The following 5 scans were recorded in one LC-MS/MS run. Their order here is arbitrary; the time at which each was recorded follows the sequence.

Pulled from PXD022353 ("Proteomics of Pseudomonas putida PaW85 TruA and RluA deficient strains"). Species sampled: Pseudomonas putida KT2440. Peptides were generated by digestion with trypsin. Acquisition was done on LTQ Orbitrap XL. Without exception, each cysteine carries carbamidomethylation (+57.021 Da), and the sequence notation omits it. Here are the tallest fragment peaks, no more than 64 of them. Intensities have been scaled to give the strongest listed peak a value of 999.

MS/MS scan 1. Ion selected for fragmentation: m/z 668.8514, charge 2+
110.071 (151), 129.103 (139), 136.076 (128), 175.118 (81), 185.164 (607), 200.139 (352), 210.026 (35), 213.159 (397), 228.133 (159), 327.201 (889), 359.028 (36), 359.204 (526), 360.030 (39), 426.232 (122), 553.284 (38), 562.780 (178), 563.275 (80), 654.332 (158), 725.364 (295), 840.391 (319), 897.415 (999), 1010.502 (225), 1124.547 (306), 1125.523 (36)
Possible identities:
- LVNLGN(+0.98)ATGHPSR [99%]
Assignments: {"y1": 175.118, "y3": 359.204, "y5": 553.284, "y6": 654.332, "y7": 725.364, "y8": 840.391, "y9": 897.415, "y10": 1010.502, "y11": 1124.547, "y11++": 562.780, "b2": 213.159, "b3": 327.201, "a2": 185.164, "int NL-CO": 200.139, "int NL": 228.133, "imm. H": 110.071}
Eluted at 66.7 min

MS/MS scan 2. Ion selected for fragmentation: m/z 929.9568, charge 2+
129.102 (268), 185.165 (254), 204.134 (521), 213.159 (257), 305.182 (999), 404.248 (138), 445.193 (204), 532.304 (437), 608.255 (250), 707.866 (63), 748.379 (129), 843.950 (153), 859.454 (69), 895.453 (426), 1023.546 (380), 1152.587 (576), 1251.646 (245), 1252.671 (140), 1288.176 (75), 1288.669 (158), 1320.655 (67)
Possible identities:
- VSEEYVEKFTN(+0.98)GAVTGK [98%]
Assignments: {"y2": 204.134, "y3": 305.182, "y4": 404.248, "y6": 532.304, "y8": 748.379, "y9": 895.453, "y10": 1023.546, "y11": 1152.587, "y12": 1251.646, "y13++": 707.866, "b4": 445.193, "b5": 608.255, "y1-H2O": 129.102}
Eluted at 136.8 min

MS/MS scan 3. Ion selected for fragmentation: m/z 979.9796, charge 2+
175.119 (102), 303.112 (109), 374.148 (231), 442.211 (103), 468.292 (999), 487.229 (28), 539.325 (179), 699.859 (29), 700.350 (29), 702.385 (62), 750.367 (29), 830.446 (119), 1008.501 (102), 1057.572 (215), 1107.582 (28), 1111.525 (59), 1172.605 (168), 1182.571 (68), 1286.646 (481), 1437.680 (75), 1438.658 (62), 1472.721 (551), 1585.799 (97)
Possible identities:
- GMNALWNN(+0.98)GGIQYAPPVR [99%]
Assignments: {"y1": 175.119, "y4": 468.292, "y5": 539.325, "y6": 702.385, "y7": 830.446, "y10": 1057.572, "y11": 1172.605, "y12": 1286.646, "y13": 1472.721, "y14": 1585.799, "b3": 303.112, "b4": 374.148, "b5": 487.229}
Eluted at 178.2 min

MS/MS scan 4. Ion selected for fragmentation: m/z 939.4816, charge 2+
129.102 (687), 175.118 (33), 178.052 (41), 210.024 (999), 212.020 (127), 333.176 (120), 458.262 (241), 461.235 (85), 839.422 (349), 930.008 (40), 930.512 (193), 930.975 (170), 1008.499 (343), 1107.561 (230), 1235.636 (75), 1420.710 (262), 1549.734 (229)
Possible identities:
- SLKEGQQVTFEAVQGQ(+0.98)K [90%]
- SLKEGQQVTFEAVQ(+0.98)GQK [5%]
Assignments for the first candidate: {"y3": 333.176, "y4": 461.235, "y9": 1008.499, "y10": 1107.561, "y11": 1235.636, "y13": 1420.710, "y14": 1549.734, "y15++": 839.422, "b4": 458.262, "y1-H2O": 129.102, "precursor-NH3++": 930.975}
Eluted at 97.8 min

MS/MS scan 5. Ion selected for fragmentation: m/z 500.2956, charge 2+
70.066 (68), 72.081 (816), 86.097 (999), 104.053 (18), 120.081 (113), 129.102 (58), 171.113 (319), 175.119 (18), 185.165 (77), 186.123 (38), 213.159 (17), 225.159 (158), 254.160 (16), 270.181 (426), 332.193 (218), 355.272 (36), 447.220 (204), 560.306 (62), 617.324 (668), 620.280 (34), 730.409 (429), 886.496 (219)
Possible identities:
- IGVLGLN(+0.98)GAGK [99%]
Assignments: {"y4": 332.193, "y5": 447.220, "y6": 560.306, "y7": 617.324, "y8": 730.409, "y10": 886.496, "b2": 171.113, "b3": 270.181, "y1-H2O": 129.102, "y2-H2O": 186.123, "int VL-CO": 185.165, "int VL": 213.159, "imm. V": 72.081, "imm. L/I": 86.097}
Eluted at 123.4 min